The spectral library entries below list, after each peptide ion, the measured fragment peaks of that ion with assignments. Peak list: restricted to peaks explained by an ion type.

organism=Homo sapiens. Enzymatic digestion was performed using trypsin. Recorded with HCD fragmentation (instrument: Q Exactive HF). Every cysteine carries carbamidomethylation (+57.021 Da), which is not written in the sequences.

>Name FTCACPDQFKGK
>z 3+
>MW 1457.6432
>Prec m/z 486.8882
mz,rel_int,ion
120.081,1.000,imm. F
129.102,0.379,y(1)-H2O
130.087,0.085,y(1)-NH3
133.043,0.326,imm. C(cam)
147.113,0.090,y(1)
186.124,0.032,y(2)-H2O
204.135,0.198,y(2)
221.128,0.318,a(2)
231.113,0.042,b(2)-H2O
249.124,0.067,b(2)
314.218,0.031,y(3)-H2O
332.229,0.098,y(3)
333.122,0.066,int. TCA
341.147,0.112,int. PDQ
373.118,0.032,int. CPD
391.143,0.047,b(3)-H2O
392.105,0.159,int. CAC
409.153,0.032,b(3)
410.223,0.097,y(7) 2+
479.297,0.111,y(4)
480.195,0.033,b(4)
490.237,0.050,y(8) 2+
590.329,0.101,y(5)-NH3
605.775,0.040,y(10) 2+
607.358,0.097,y(5)
616.313,0.078,int. PDQFK
722.386,0.079,y(6)
819.435,0.486,y(7)
962.445,0.033,y(8)-NH3
979.467,0.145,y(8)
1050.503,0.091,y(9)
$$$$
Confidence in the match: 99%

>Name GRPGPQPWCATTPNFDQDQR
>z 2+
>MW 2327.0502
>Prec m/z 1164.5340
mz,rel_int,ion
155.081,0.040,int. PG
175.119,0.162,y(1)
197.103,0.125,b(2)-NH3
212.103,0.024,int. PN
214.130,0.123,b(2)
226.117,0.053,int. PQ
244.093,0.022,int. DQ
285.166,0.048,y(2)-H2O
286.150,0.098,y(2)-NH3
303.177,1.000,y(2)
380.192,0.085,int. PGPQ
401.173,0.024,y(3)-NH3
418.205,0.034,y(3)
444.167,0.026,int. PWC
474.197,0.031,int. PNFD
529.238,0.025,y(4)-NH3
546.263,0.324,y(4)
565.323,0.020,a(6)
593.309,0.047,b(6)
717.288,0.028,int. PNFDQD
1019.457,0.090,y(8)
1049.466,0.024,y(18)-NH3 2+
1057.979,0.040,y(18) 2+
1155.537,0.029,p-H2O 2+
1156.025,0.078,p-NH3 2+
1208.564,0.036,b(11)
1221.550,0.026,y(10)
1291.614,0.026,b(12)-H2O
1292.594,0.024,y(11)
1452.619,0.030,y(12)
1735.733,0.085,y(14)
1782.804,0.158,b(16)
2025.902,0.187,b(18)
$$$$
Confidence in the match: 99%

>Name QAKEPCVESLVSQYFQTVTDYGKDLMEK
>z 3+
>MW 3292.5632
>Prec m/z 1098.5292
mz,rel_int,ion
120.081,0.208,imm. F
129.103,0.604,y(1)-H2O
130.087,0.076,y(1)-NH3
136.076,0.149,imm. Y
147.113,0.160,y(1)
182.093,0.113,b(2)-H2O
200.104,0.201,b(2)
216.098,0.258,int. SQ
258.091,0.164,int. PC
258.145,0.283,y(2)-H2O
276.159,0.176,y(2)
292.129,0.076,int. QY
310.188,0.216,b(3)-H2O
311.174,0.140,b(3)-NH3
379.161,0.123,int. SQY
407.197,0.283,y(3)
439.229,0.278,b(4)-H2O
440.215,0.565,b(4)-NH3
457.241,0.454,b(4)
486.200,0.363,int. EPCV
506.233,0.095,b(9)-H2O 2+
515.236,0.114,b(9) 2+
520.281,0.295,y(4)
562.775,0.109,b(10)-H2O 2+
612.801,0.150,b(11)-NH3 2+
621.311,0.110,b(11) 2+
635.310,0.210,y(5)
720.351,0.091,b(13)-NH3 2+
795.396,0.079,b(7)-H2O
796.367,0.176,b(7)-NH3
820.423,0.389,y(7)
924.411,0.118,b(8)-H2O
965.473,0.092,y(8)-H2O
983.492,0.640,y(8)
1092.856,0.281,p-NH3 3+
1125.536,0.200,b(10)-NH3
1199.560,1.000,y(10)
1224.604,0.218,b(11)-NH3
1241.625,0.213,b(11)
1298.637,0.302,y(11)
1399.681,0.548,y(12)
1419.177,0.225,y(24) 2+
1419.676,0.549,y(24) 2+ M+1
1439.668,0.123,b(13)-NH3
1510.706,0.208,y(13)-NH3
1527.742,0.216,y(13)
1674.804,0.263,y(14)
1837.843,0.171,y(15)
2052.939,0.132,y(17)
$$$$
Confidence in the match: 99%

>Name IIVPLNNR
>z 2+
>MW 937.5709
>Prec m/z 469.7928
mz,rel_int,ion
158.092,0.011,y(1)-NH3
169.133,0.012,int. VP-CO
175.119,0.047,y(1)
183.149,0.046,int. PL-CO
197.129,0.015,int. VP
199.180,0.663,a(2)
211.144,0.025,int. PL
227.175,0.594,b(2)
272.135,0.015,y(2)-NH3
289.161,0.012,y(2)
307.174,0.251,y(5) 2+
325.187,0.021,int. PLN
326.242,0.019,b(3)
356.708,0.024,y(6) 2+
386.177,0.027,y(3)-NH3
403.204,0.067,y(3)
439.230,0.012,int. PLNN
516.288,0.087,y(4)
596.315,0.071,y(5)-NH3
613.341,1.000,y(5)
695.380,0.036,y(6)-NH3
712.409,0.494,y(6)
825.493,0.056,y(7)
$$$$
Confidence in the match: 99%

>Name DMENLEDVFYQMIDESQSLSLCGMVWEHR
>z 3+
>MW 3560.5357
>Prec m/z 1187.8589
mz,rel_int,ion
120.081,0.119,imm. F
136.076,0.115,imm. Y
175.119,0.394,y(1)
200.139,0.147,int. NL-CO
216.098,0.086,int. SQ
219.080,1.000,a(2)
226.082,0.192,int. EN-H2O
228.134,0.182,int. NL
244.093,0.296,int. EN
245.075,0.142,int. ED
247.075,0.647,b(2)
260.106,0.073,int. QM
261.089,0.093,int. ME
283.144,0.090,int. FY-CO
292.131,0.214,int. YQ
311.137,0.075,int. FY
312.178,0.644,y(2)
339.166,0.115,int. ENL-H2O
340.151,0.065,int. LED-H2O
344.146,0.077,int. EDV
357.176,0.140,int. ENL
358.107,0.076,b(3)-H2O
358.162,0.143,int. LED
362.170,0.102,int. DVF
375.133,0.100,int. MEN
376.117,0.376,b(3)
423.167,0.099,int. YQM
439.197,0.229,int. FYQ
441.220,0.324,y(3)
473.133,0.134,b(4)-NH3
488.217,0.099,int. MENL
490.159,0.361,b(4)
570.237,0.102,int. FYQM
575.250,0.114,a(5)
586.217,0.138,b(5)-NH3
603.244,0.473,b(5)
627.300,0.680,y(4)
715.257,0.116,b(6)-NH3
726.369,0.332,y(5)
732.287,0.098,b(6)
830.282,0.077,b(7)-NH3
847.312,0.065,b(7)
857.412,0.095,y(6)
897.407,0.072,y(7)-NH3
914.428,0.448,y(7)
928.372,0.075,b(8)-H2O
929.356,0.100,b(8)-NH3
946.383,0.084,b(8)
967.426,0.059,y(16) 2+
1023.975,0.064,y(17) 2+
1074.460,0.566,y(8)
1089.487,0.094,y(18) 2+
1145.017,0.097,y(19)-NH3 2+
1235.065,0.104,y(20) 2+
1274.578,0.727,y(10)
1308.589,0.202,y(21) 2+
1358.122,0.071,y(22) 2+
1387.663,0.238,y(11)
1415.638,0.073,y(23) 2+
1416.133,0.161,y(23) 2+ M+1
1474.691,0.366,y(12)
1480.161,0.073,y(24) 2+
1480.653,0.173,y(24) 2+ M+1
1602.761,0.142,y(13)
1689.786,0.252,y(14)
1933.859,0.253,y(16)
2046.935,0.103,y(17)
$$$$
Confidence in the match: 90%